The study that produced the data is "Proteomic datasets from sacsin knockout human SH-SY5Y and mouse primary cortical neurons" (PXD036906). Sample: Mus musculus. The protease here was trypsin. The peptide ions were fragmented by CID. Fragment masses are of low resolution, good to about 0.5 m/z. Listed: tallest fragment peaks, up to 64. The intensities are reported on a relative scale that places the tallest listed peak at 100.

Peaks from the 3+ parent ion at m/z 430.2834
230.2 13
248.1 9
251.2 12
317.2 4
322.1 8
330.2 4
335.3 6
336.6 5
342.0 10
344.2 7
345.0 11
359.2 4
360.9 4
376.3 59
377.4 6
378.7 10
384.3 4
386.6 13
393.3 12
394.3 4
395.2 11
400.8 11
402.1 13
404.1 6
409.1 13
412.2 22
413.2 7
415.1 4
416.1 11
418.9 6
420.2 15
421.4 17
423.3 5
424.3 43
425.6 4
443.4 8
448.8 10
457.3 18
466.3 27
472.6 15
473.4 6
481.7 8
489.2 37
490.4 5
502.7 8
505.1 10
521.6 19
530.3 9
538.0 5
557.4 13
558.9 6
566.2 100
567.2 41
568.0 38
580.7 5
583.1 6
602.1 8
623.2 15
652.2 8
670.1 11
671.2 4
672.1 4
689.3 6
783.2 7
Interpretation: [TMT6plex]-DRVSLIK[TMT6plex]
Confidence in the match: 99%
PTMs: a TMT 6/10/11-plex tag on the N-terminus and a TMT 6/10/11-plex tag on K7
Formula: C52[13C]8H107N13[15N]2O15
Monoisotopic mass: 1287.8280 Da
Precursor mass error: +0.3 ppm
Matched intensity: 29%
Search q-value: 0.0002
Source protein: Serine/threonine-protein kinase WNK1 (Wnk1, P83741)
Protein positions: 560-566
Order not fixed by the main ion series: none
Explained peaks: 376.3 [y1+]; 424.3 [prec-H2O+++]; 489.2 [y2+]; 457.3 [b6++]; 472.6 [y6++]; 251.2 [b2++]; 395.2 [y5++]; 345.0 [b1+ or y4++]; 400.8 [b5++]; 344.2 [b4++]; 377.4 [y1+ iso1]; 689.3 [y4+]; 490.4 [y2+ iso1]; 359.2 [y1-NH3+]; 317.2 [a1+]